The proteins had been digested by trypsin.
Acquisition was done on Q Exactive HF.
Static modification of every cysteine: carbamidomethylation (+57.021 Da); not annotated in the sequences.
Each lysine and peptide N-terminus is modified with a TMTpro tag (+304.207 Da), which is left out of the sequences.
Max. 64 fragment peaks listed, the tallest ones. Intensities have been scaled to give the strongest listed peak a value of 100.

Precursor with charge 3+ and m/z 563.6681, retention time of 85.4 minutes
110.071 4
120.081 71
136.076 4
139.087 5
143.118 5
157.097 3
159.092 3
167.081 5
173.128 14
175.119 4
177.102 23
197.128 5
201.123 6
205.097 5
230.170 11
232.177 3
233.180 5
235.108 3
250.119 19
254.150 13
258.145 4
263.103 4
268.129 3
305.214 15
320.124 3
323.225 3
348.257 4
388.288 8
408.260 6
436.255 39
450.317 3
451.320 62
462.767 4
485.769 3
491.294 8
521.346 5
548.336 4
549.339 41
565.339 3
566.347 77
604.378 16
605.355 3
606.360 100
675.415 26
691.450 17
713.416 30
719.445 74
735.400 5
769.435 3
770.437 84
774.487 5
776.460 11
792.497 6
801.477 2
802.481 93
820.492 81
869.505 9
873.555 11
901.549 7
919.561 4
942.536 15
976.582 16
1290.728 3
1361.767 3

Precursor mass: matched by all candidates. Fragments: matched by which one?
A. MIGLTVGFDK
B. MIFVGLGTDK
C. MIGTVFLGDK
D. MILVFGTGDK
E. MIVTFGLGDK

The answer is A.

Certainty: 99%
Marked peaks: 451.320 is y1; 566.347 is y2; 713.416 is y3; 770.437 is y4; 869.505 is y5; 436.255 is b1; 549.339 is b2; 606.360 is b3; 719.445 is b4; 820.492 is b5; 919.561 is b6; 976.582 is b7; 548.336 is y2-H2O; 802.481 is b5-H2O; 901.549 is b6-H2O; 408.260 is a1; 521.346 is a2; 691.450 is a4; 792.497 is a5; 157.097 is internal VG; 173.128 is internal TV-CO; 177.102 is internal GF-CO; 201.123 is internal TV; 205.097 is internal GF; 235.108 is internal FD-CO; 258.145 is internal TVG; 263.103 is internal FD; 320.124 is internal GFD; 120.081 is imm. F; 305.214 is cleaved tag